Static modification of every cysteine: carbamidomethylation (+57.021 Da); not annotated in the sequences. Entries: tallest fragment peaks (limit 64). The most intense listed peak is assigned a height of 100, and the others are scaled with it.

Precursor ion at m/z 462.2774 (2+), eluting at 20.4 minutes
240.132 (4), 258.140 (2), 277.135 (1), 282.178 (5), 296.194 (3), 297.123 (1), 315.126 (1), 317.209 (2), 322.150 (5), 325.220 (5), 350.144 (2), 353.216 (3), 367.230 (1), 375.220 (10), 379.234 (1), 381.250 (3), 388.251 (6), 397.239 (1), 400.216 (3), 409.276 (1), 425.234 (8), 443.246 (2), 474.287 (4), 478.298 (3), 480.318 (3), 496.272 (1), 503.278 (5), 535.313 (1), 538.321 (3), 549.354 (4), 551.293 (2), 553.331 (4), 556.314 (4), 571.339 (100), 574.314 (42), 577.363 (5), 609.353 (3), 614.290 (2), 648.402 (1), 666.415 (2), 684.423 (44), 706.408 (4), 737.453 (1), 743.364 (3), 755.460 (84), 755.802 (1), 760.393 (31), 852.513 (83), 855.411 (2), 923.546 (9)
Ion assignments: 375.220 [y3 +VEK], 474.287 [y4 +V], 571.339 [y5 +P], 684.423 [y6 +L], 755.460 [y7 +A], 852.513 [y8 +P], 240.132 [b3 +APA], 353.216 [b4 +L], 648.402 [b7 +PVV], 258.140 [y2-H2O], 553.331 [y5-H2O], 666.415 [y6-H2O], 737.453 [y7-H2O], 325.220 [a4], 923.546 [prec], 282.178 [PAL internal], 296.194 [PVV internal], 409.276 [LPVV internal], 425.234 [PVVE internal], 478.298 [PALPV internal], 577.363 [PALPVV internal]
Sequences that fit: {"APALPVVEK": 0.99}
Modified residues: none
Molecular formula: C43H74N10O12
Calculated monoisotopic mass: 922.5488 Da
Mass error: -9.2 ppm
Backbone bonds with an ion: 7 of 8
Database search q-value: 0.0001
Protein match: Mitochondrial outer membrane protein OM14 C-terminal domain-containing protein (PDIGIT_LOCUS7165, A0A9W4UDC6)
Location: 15-23
Protein's organism: Periconia digitata
Measured neutral mass: 922.540 Da
Residues the ladder does not order: E8-K9

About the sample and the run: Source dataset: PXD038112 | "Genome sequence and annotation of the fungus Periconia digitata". The sample is from Periconia digitata. The sample: strain: Y3 (CNCM I-4278); material: mycelium. The digesting enzyme was trypsin. The mass spectrometer was timsTOF Pro.